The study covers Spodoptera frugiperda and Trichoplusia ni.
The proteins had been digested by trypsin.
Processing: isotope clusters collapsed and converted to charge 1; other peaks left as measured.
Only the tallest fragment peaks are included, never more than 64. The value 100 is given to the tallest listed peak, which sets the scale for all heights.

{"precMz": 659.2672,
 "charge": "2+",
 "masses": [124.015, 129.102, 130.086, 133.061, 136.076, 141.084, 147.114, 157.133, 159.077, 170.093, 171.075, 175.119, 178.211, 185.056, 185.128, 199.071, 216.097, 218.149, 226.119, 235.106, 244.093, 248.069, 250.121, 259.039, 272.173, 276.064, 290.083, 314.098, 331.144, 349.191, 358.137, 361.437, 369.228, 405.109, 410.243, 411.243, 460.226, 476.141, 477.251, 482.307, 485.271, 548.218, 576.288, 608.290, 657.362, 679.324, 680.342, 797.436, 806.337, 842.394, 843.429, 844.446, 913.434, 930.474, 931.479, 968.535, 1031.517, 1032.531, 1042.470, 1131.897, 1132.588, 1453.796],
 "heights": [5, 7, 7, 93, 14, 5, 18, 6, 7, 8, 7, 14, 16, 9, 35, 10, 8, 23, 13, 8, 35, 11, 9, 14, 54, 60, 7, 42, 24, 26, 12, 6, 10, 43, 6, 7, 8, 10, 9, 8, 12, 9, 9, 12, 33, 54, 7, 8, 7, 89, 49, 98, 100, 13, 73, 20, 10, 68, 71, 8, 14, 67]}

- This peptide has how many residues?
  Length: 11 residues.

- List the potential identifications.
  DC(+57.02)EAYAMQMAK [very high, 99%]

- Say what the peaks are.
  y_8 at 913.434; y_7 at 842.394; y_9 at 1042.470; b_2 at 276.064; y_6 at 679.324; b_3 at 405.109; y_3 at 349.191; internal AMQ at 331.144; y_2 at 218.149; y_1 at 147.114; imm Y at 136.076; y_5 at 608.290; a_2 at 248.069; b_4 at 476.141; y_4 at 477.251; y_4-NH3 at 460.226; y_1-H2O at 129.102; y_1-NH3 at 130.086

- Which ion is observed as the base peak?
  Ion y_8 is the peak at m/z 913.434: the last 8 residues (AYAMQMAK), charge 1+.

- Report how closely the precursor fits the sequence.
  Referenced to the computed m/z of 659.2672, the error is -0.1 ppm.

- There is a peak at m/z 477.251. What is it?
  m/z 477.251 is identified as y_4, representing the last 4 residues (QMAK), charge 1+.

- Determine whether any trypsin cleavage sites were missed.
  Count: 0.